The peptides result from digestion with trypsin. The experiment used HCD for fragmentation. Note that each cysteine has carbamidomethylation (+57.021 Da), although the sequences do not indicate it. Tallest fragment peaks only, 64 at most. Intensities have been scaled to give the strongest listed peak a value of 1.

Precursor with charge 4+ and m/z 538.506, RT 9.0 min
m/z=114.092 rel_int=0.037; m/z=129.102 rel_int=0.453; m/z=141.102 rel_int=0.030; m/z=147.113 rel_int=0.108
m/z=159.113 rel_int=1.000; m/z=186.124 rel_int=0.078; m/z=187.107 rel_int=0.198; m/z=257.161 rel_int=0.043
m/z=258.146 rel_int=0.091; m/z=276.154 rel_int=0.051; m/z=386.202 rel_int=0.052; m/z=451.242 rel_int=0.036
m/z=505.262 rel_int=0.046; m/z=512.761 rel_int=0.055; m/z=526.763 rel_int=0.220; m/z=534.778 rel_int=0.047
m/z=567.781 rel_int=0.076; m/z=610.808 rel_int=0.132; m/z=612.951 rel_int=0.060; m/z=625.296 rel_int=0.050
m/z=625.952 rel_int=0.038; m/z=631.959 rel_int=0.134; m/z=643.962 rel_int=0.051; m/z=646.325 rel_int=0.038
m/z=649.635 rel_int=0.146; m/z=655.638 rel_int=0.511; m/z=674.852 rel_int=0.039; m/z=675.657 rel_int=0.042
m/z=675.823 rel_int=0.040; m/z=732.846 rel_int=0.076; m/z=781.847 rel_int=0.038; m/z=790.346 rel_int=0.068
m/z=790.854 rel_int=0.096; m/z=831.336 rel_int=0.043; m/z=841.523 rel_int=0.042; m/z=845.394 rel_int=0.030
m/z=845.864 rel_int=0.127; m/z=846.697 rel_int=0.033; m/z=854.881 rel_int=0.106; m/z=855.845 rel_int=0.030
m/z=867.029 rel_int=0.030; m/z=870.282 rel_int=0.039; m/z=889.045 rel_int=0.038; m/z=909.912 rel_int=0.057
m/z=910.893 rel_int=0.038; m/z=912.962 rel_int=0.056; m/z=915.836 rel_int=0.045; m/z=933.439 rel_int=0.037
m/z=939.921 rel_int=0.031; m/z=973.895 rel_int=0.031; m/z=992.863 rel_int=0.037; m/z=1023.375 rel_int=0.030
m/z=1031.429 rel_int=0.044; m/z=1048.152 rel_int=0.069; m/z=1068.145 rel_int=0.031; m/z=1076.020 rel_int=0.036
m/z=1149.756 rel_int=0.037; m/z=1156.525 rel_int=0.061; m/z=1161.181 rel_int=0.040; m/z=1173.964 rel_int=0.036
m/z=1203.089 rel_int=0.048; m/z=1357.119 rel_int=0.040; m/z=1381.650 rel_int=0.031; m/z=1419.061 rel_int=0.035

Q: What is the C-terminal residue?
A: It is lysine (K).

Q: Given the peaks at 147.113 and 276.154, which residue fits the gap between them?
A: That is a gap of 129.041, so it matches glutamate (E) (residue mass 129.043).

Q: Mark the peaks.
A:
y1 +K	147.113
y2 +E	276.154
y9++	567.781
y10++ +D	625.296
y11++ +T	675.823
y12++ +N	732.846
y13++ +D	790.346
y14++ +E	854.881
y15+++ +K	612.951
y16+++ +G	631.959
y17+++ +A	655.638
b2 +SV	187.107
b3 +A	258.146
b17+++	625.952
y1-H2O	129.102
y7-NH3++	451.242
y13-NH3++	781.847
y14-H2O++	845.864
y15-H2O++	909.912
a2	159.113
internal GK	186.124
internal AGK	257.161
internal QEK	386.202
y13++ isotope	790.854

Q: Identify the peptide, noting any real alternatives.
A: SVAGKEDNTDTDQEKKEEK
Probability: 99%

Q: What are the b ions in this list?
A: b2, b3 and b17.

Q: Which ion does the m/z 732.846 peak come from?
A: m/z: 732.846 | Ion: y12++ | Description: the last 12 residues (NTDTDQEKKEEK), charge 2+

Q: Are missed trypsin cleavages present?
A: 3 in total, after K5, K15 and K16.

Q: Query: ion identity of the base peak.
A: The peak at m/z 159.113 belongs to a2, i.e. the first 2 residues (SV), charge 1+, minus CO.